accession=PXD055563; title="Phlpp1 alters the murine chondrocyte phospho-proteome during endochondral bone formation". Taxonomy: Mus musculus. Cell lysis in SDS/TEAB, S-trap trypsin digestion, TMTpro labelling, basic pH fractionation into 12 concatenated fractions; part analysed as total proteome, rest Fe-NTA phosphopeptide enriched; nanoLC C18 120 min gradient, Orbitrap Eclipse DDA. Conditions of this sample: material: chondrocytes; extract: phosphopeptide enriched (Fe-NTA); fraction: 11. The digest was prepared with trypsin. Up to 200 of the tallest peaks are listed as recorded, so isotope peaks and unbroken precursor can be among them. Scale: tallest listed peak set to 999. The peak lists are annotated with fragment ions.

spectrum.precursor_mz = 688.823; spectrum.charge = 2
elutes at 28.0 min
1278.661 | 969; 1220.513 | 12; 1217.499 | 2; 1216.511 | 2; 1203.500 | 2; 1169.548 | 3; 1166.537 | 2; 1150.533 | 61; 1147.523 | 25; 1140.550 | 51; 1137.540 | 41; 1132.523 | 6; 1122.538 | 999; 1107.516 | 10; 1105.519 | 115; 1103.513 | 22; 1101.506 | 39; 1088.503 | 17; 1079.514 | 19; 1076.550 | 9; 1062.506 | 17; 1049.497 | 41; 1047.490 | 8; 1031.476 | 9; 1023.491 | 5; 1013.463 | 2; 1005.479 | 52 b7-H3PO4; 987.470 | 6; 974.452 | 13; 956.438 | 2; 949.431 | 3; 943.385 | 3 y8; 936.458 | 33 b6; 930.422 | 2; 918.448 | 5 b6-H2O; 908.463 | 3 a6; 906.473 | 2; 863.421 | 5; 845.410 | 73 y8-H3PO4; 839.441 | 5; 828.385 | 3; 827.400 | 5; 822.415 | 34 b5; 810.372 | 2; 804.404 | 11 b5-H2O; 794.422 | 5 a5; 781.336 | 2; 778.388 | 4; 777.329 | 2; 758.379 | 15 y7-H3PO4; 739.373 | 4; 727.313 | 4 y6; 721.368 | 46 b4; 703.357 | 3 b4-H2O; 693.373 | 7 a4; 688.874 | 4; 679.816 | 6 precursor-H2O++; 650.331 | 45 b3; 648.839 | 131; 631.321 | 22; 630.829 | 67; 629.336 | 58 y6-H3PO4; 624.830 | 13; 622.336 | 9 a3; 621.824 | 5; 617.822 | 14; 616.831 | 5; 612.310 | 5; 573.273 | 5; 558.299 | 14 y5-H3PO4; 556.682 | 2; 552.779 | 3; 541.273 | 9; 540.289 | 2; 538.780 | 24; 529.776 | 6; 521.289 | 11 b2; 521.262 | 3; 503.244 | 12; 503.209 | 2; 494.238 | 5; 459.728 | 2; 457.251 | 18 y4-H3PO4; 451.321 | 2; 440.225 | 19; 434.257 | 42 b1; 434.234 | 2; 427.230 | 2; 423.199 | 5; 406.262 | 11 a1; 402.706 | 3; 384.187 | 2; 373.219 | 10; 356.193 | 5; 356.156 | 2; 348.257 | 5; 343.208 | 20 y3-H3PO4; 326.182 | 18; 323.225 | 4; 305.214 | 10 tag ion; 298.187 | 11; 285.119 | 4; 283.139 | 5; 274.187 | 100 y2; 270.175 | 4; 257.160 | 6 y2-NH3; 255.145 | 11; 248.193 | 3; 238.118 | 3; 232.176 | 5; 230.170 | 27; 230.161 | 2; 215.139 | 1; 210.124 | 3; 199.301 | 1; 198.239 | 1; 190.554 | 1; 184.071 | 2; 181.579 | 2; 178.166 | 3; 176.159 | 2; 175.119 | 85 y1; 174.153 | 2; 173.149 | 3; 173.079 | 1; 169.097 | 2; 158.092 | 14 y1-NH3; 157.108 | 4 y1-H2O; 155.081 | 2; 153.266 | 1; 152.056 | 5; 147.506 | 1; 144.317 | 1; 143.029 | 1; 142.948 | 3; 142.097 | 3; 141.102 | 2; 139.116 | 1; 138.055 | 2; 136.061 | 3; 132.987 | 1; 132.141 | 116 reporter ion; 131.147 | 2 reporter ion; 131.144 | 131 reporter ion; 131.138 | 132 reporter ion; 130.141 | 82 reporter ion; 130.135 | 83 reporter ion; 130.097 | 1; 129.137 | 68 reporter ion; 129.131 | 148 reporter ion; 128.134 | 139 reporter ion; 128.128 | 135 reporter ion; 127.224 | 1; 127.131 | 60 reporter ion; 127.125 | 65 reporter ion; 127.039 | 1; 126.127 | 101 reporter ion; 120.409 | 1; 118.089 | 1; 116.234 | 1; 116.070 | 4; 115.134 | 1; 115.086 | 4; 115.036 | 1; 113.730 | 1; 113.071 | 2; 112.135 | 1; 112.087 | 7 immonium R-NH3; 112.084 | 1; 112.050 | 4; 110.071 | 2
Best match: (+304.21)-ESEATNS(+79.97)VR, 99%
PTMs: a TMTpro tag on the N-terminus and phosphorylation on S7
Elemental formula: C46[13C]7H91N14[15N]2O24P
Calculated monoisotopic mass: 1375.6305 Da
Intensity explained: 39%
Source protein: Transient receptor potential cation channel subfamily M member 7 (Trpm7, Q923J1)
Position in protein: 1852-1860
Organism: Mus musculus